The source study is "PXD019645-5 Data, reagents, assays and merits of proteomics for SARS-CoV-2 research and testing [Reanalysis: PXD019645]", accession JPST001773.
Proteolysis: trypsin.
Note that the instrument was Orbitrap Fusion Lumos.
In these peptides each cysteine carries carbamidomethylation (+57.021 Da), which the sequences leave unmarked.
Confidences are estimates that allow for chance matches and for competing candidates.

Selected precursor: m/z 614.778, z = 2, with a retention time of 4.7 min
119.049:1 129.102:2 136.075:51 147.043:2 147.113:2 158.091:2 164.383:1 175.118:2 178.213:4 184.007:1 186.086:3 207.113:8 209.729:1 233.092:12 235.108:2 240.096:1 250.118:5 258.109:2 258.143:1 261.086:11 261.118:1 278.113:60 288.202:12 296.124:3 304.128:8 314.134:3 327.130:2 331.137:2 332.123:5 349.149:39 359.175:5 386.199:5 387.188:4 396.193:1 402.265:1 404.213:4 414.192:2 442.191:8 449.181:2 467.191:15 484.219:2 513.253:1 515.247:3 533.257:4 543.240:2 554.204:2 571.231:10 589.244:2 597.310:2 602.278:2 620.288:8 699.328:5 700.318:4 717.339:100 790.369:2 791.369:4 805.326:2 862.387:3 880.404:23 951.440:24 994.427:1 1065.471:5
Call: YNAYPSEQEK, 0.99
Chemical formula: C54H77N13O20
Calculated monoisotopic mass: 1227.5408 Da
Matched intensity: 82%
Bond coverage: 7 of 9
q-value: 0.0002
Precursor neutral mass: 1227.541 Da
Residues the ladder does not order: Y1-N2, Q8-E9
Fragment annotation: {"717.34": "y6", "278.11": "b2", "136.08": "immonium Y", "349.15": "b3", "951.44": "y8", "880.40": "y7", "261.09": "b2-NH3", "571.23": "internal PSEQE", "207.11": "internal AY-CO", "620.29": "y5", "442.19": "internal PSEQ", "386.20": "y3-H2O", "699.33": "y6-H2O", "359.18": "y6 2+", "332.12": "b3-NH3", "250.12": "a2", "533.26": "y4", "700.32": "y6-NH3", "404.21": "y3", "387.19": "y3-NH3", "296.12": "internal PSE-H2O", "862.39": "y7-H2O", "314.13": "internal PSE", "515.25": "y4-H2O", "186.09": "internal NA", "235.11": "internal AY", "602.28": "y5-H2O", "331.14": "b3-H2O", "258.11": "internal EQ", "147.11": "y1", "129.10": "y1-H2O", "158.09": "internal NA-CO", "258.14": "y2-H2O", "240.10": "internal EQ-H2O"}